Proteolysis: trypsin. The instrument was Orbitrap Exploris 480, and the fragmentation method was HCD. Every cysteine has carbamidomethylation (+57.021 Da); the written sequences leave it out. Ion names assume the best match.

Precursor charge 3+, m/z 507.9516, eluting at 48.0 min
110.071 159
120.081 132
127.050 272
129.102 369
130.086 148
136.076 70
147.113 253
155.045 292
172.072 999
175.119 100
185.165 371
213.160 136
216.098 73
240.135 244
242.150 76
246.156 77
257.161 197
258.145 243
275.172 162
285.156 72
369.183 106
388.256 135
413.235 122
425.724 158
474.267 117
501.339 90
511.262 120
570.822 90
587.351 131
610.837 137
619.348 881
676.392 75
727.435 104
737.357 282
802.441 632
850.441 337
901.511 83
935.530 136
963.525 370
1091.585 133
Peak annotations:
y1: 147.113
y2: 275.172
y3: 388.256
y4: 501.339
y6: 727.435
y9^2+: 570.822
y10^2+: 619.348
y10^3+: 413.235
b2: 172.072
b3: 285.156
b9^2+: 511.262
y1-H2O: 129.102
y1-NH3: 130.086
y2-NH3: 258.145
y10-NH3^2+: 610.837
b2-NH3: 155.045
a3: 257.161
internal LQ: 242.150
internal PQREPE: 737.357
Candidates:
#1 GNLPQREPEILQK (prob. 99%)
Mods: none
Precursor mass error: +1.2 ppm
Share of listed intensity explained: 55%
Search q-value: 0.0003
Order not shown by the fragments: G1-N2, Q5-E7, P8-E9